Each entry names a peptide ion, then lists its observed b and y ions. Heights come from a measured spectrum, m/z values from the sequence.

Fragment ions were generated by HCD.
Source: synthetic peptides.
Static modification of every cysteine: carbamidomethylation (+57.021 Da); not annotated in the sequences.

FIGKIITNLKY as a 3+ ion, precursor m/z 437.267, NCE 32
182.081	39	y1
261.160	24	b2
310.176	100	y2
423.260	24	y3
446.276	11	b4
496.811	8	y8 2+
525.321	35	y9 2+
537.303	29	y4
559.360	31	b5
581.863	12	y10 2+
638.351	72	y5
672.444	5	b6
751.435	72	y6
864.519	60	y7
1049.635	5	y9

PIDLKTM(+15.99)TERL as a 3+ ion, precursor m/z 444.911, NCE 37
132.102	15	y1
211.144	15	b2
288.203	25	y2
326.171	40	b3
383.692	2	y6 2+
417.246	23	y3
447.739	64	y7 2+
504.281	25	y8 2+
518.293	47	y4
561.795	25	y9 2+
618.337	9	y10 2+
665.329	28	y5
766.376	100	y6
894.471	21	y7
1007.555	4	y8
1122.582	4	y9

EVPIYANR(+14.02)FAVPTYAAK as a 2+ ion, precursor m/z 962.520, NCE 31
147.113	28	y1
218.150	38	y2
229.118	12	b2
289.187	30	y3
326.171	5	b3
452.250	19	y4
650.351	100	y6
749.419	4	y7
848.464	83	y15 2+
897.999	4	y16 2+
957.515	4	b8
1175.621	15	b10
1274.689	83	b11
1322.722	5	y12
1472.790	6	b13
1635.853	5	b14

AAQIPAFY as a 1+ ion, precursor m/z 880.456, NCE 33
143.081	13	b2
182.081	10	y1
271.140	100	b3
329.150	56	y2
384.224	10	b4
400.187	5	y3
481.277	3	b5
497.239	78	y4
552.314	2	b6
610.324	7	y5
699.382	3	b7

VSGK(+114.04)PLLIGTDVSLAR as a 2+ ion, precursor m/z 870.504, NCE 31
175.119	2	y1
187.108	3	b2
446.272	2	y4
486.267	32	b4
545.341	7	y5
627.874	7	y12 2+
660.367	2	y6
696.404	3	b6
748.943	4	y13 2+
761.415	2	y7
777.454	1	y14 2+
809.488	7	b7
818.437	35	y8
922.572	6	b8
931.521	23	y9
1044.605	14	y10
1157.689	5	y11
1254.742	100	y12

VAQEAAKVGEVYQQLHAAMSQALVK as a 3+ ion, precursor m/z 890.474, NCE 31
147.113	83	y1
171.113	33	b2
246.181	67	y2
299.171	58	b3
359.265	17	y3
428.214	25	b4
499.251	33	b5
528.287	33	y10 2+
570.288	50	b6
687.357	25	b13 2+
698.383	25	b7
776.433	25	y7
797.452	50	b8
847.471	67	y8
876.457	33	b16 2+
911.976	33	b17 2+
918.508	100	y9
936.985	50	y17 2+
947.495	33	b18 2+
983.516	33	b10
986.520	50	y18 2+
1013.015	17	b19 2+
1050.567	25	y19 2+
1055.567	100	y10
1082.584	33	b11
1120.560	25	b21 2+
1121.604	42	y21 2+
1156.079	50	b22 2+
1168.651	33	y11
1212.621	25	b23 2+

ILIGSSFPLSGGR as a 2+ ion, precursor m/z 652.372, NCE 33
175.119	3	y1
227.175	89	b2
289.162	4	y3
293.669	4	y6 2+
340.259	3	b3
367.203	3	y7 2+
376.194	7	y4
397.281	3	b4
489.278	3	y5
539.288	2	y11 2+
586.331	74	y6
733.399	21	y7
820.431	23	y8
907.463	24	y9
964.485	100	y10
1077.569	60	y11
1190.653	4	y12